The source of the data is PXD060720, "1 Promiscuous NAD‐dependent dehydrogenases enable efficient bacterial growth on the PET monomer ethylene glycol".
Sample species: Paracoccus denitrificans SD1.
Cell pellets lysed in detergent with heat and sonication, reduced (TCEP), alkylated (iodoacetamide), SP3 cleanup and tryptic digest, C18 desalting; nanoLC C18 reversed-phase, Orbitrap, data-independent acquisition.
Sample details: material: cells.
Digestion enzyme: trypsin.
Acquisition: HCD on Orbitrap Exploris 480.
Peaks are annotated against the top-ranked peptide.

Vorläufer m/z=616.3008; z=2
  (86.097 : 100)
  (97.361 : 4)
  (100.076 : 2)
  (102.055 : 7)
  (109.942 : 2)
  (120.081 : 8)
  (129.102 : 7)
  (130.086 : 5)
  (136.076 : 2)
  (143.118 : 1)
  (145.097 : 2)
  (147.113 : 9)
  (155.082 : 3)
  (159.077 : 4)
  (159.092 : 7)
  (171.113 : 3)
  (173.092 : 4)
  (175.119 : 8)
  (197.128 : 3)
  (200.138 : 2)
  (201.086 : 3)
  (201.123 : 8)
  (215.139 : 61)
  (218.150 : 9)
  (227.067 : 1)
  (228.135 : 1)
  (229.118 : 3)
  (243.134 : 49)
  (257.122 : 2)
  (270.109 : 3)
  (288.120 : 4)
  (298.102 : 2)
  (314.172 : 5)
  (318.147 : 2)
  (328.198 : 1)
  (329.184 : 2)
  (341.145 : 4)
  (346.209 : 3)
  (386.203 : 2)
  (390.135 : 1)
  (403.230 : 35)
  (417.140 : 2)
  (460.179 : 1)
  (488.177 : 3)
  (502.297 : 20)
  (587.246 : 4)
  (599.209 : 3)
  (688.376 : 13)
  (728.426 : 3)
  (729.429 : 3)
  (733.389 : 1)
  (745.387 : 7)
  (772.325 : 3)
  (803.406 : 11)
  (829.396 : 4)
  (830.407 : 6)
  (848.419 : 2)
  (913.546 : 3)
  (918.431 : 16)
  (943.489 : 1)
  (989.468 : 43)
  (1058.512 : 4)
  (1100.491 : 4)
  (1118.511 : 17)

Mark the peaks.
y1	147.11
y2	218.15
y3	346.21
y4	403.23
y5	502.30
y6	688.38
y7	803.41
y8	918.43
y9	989.47
y10	1118.51
b2	243.13
b3	314.17
y1-H2O	129.10
y1-NH3	130.09
y2-H2O	200.14
y2-NH3	201.12
y3-H2O	328.20
y3-NH3	329.18
y4-NH3	386.20
y10-H2O	1100.49
a2	215.14
internal EA-CO	173.09
internal EA	201.09
internal GQA	257.12
internal DDW	417.14
internal ADDW	488.18
imm. L/I	86.10
imm. E	102.06
imm. W	159.09

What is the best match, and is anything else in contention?
IEADDWVGQAK
Estimated confidence: 0.99

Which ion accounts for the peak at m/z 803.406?
The annotation at m/z 803.406 is y7, which stands for the last 7 residues (DWVGQAK), charge 1+.

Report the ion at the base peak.
m/z 86.097 = imm. L/I; the immonium ion of leucine or isoleucine.

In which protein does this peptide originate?
Uncharacterized 22.9 kDa protein in nqo2 3'region (P29908), residues 184 to 194.

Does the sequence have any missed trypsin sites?
No missed sites.